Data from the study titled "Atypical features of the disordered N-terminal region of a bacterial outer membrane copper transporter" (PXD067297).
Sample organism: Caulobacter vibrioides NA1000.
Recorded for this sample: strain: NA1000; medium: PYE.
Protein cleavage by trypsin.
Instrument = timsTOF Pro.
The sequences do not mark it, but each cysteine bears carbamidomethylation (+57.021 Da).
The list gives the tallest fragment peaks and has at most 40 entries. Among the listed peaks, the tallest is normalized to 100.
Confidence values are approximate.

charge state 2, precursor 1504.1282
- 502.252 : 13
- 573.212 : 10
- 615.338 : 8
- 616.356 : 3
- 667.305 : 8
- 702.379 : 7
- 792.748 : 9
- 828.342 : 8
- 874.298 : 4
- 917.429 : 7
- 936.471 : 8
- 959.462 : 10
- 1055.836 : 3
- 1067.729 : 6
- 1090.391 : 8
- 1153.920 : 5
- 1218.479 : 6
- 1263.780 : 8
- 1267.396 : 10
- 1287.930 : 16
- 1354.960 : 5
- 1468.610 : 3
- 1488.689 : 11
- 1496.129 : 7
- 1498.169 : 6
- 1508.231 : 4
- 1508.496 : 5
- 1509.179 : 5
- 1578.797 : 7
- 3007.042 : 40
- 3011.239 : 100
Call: AADGEEGEDTATAADDGDEEVGEASLTPER, 90%
Mods: none | Elemental formula: C118H183N33O59 | Theoretical neutral mass: 3006.2334 Da | Share of listed intensity explained: 21% | Bond coverage: 9 of 29 | Protein: DNA gyrase subunit A (gyrA, A0A0H3C8L4) | Residues: 765-794 | Species: Caulobacter vibrioides | Measured neutral mass: 3006.242 Da
Marked peaks: {"y4": 502.252, "b6": 573.212, "y5": 615.338, "y6": 702.379, "b9": 874.298, "y9": 959.462, "b13": 1218.479, "y29^2": 1468.610, "y14": 1488.689}